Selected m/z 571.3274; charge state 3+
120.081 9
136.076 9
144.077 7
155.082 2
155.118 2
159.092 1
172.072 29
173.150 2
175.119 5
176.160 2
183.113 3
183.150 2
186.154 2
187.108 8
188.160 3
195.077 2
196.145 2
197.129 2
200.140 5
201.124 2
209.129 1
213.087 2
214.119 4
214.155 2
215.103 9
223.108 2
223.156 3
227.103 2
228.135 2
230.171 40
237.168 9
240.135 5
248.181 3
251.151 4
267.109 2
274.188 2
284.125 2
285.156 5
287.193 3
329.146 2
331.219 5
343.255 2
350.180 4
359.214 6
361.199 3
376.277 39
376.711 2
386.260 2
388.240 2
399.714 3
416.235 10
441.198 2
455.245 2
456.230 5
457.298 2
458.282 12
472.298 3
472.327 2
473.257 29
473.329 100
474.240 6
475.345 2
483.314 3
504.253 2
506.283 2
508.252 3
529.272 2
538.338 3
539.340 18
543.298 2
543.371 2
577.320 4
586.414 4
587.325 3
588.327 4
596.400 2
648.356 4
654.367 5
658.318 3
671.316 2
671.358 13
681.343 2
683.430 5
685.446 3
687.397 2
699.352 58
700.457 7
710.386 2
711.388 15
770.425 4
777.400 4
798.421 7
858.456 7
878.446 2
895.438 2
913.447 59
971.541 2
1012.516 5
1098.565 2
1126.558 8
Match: [TMT6plex]-GEGPEVDVNLPK[TMT6plex]
Probability correct: 0.99
Modified residues: a TMT 6/10/11-plex tag on the N-terminus and a TMT 6/10/11-plex tag on K12; Formula: C70[13C]8H128N16[15N]2O24; Monoisotopic mass: 1710.9558 Da; Explained intensity: 62%; Source protein: AHNAK nucleoprotein (Ahnak, E9Q616); Observed mass: 1710.960 Da
Annotated peaks:
y1+: 376.277
y2+: 473.329
y2++: 237.168
y3+: 586.414
y4+: 700.457
b1+: 287.193
b2+: 416.235
b3+: 473.257
b5+: 699.352
b6+: 798.421
b7+: 913.447
b8+: 1012.516
b9+: 1126.558
y4-NH3+: 683.430
b3-H2O+: 455.245
b5-H2O+: 681.343
b7-H2O+: 895.438
a2+: 388.240
a5+: 671.358
a6+: 770.425
a9+: 1098.565
GP internal: 155.082
VD-CO internal: 187.108
NL-CO internal: 200.140
VN internal: 214.119
VD internal: 215.103
PE internal: 227.103
NL internal: 228.135
EGP internal: 284.125
DVN internal: 329.146
PEVD internal: 441.198
tag ion: 230.171

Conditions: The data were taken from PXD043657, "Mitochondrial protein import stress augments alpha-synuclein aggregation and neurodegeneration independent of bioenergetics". Organism(s): Mus musculus. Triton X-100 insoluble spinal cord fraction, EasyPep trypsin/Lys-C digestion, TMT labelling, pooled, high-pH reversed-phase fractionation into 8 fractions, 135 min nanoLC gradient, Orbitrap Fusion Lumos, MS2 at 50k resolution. Experimental condition: material: spinal cord, Triton X-100 insoluble fraction; extract: 0.5% Triton X-100 insoluble fraction. Digestion was done with trypsin. Measured on Orbitrap Fusion Lumos.